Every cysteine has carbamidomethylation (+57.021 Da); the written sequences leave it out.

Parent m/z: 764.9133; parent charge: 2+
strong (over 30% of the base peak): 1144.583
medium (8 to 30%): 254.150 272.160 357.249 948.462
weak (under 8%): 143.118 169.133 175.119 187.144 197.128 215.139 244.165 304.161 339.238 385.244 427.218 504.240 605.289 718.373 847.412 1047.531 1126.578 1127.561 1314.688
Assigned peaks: 175.119 is y1 +R | 304.161 is y2 +E | 504.240 is y4 +AE | 605.289 is y5 +T | 718.373 is y6 +L | 847.412 is y7 +E | 948.462 is y8 +T | 1047.531 is y9 +V | 1144.583 is y10 +P | 1314.688 is y12 +GI | 215.139 is b2 +LT | 272.160 is b3 +G | 385.244 is b4 +I | 1126.578 is y10-H2O | 1127.561 is y10-NH3 | 197.128 is b2-H2O | 254.150 is b3-H2O | 187.144 is a2 | 244.165 is a3 | 357.249 is a4 | 427.218 is internal PVTE
Candidate sequences: {"LTGIPVTELTAEER": "99%"}
Elemental formula: C66H113N17O24
Calculated monoisotopic mass: 1527.8144 Da
Bond coverage: 11 of 13
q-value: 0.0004

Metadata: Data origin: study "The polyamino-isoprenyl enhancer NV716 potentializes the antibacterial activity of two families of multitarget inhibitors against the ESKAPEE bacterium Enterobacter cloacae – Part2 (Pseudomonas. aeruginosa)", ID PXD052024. The origin of the sample is Pseudomonas aeruginosa BWHPSA046. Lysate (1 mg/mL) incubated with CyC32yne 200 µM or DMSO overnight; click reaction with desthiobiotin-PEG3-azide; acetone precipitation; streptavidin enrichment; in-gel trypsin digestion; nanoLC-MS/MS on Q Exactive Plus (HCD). Conditions of this sample: strain: PAO1; material: total cell lysate; extract: streptavidin enrichment of desthiobiotin-clicked proteins. The protease used was trypsin. Note that the instrument was Q Exactive Plus. Fragments with a clear isotope pattern were recalculated as singly charged ions.